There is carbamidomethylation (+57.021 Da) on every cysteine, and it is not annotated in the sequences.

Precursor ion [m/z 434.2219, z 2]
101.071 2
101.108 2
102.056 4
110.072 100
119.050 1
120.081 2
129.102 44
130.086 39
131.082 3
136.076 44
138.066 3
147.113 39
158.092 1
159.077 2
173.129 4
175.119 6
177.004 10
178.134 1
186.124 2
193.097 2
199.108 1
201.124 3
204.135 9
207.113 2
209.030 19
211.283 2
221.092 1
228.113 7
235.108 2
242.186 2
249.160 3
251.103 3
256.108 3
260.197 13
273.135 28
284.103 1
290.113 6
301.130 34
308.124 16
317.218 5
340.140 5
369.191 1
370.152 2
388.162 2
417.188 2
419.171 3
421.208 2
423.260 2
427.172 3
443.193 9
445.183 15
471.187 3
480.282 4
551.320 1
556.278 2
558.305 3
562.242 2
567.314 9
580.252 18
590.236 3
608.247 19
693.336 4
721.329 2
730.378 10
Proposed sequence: HYSGYLK
How sure: 0.99
Next best: none
PTMs: none; Elemental formula: C41H58N10O11; Mass error: +0.7 ppm; Explained intensity: 79%; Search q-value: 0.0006; Precursor neutral mass: 866.429 Da
Annotation:
101.108  imm K
110.072  imm H
129.102  y1-H2O
130.086  y1-NH3
136.076  imm Y
147.113  y1
193.097  int. GY-CO
221.092  int. GY
242.186  y2-H2O
251.103  int. YS
260.197  y2
273.135  a2
290.113  int. YSG-H2O
301.130  b2
308.124  int. YSG
370.152  b3-H2O
388.162  b3
417.188  a4
421.208  int. SGYL
423.260  y3
427.172  b4-H2O
445.183  b4
471.187  int. YSGY
480.282  y4
567.314  y5
580.252  a5
590.236  b5-H2O
608.247  b5
693.336  a6
721.329  b6
730.378  y6

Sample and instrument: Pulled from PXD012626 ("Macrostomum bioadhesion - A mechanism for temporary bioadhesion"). The sample was taken from Macrostomum lignano. Recorded for this sample: strain: DV1. Digestion: trypsin. Instrument: Q Exactive, HCD.